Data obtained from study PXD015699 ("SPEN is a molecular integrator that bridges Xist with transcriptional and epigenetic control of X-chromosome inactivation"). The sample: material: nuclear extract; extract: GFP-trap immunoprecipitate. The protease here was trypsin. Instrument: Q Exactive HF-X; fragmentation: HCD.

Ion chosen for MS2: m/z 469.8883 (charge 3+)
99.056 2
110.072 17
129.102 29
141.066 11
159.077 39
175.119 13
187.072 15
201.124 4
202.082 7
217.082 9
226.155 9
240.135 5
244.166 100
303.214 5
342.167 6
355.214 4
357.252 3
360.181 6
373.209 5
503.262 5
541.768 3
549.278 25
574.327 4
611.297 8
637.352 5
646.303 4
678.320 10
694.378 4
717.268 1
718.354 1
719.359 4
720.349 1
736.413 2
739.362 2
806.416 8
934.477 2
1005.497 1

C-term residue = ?
Arginine, symbol R.

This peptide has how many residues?
12 residues long.

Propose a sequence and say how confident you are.
DASEAQKEPNYR
Estimated probability: 99%

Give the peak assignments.
175.119 y1 | 549.278 y4 | 678.320 y5 | 806.416 y6 | 934.477 y7 | 503.262 y8(2+) | 611.297 y10(2+) | 187.072 b2 | 159.077 a2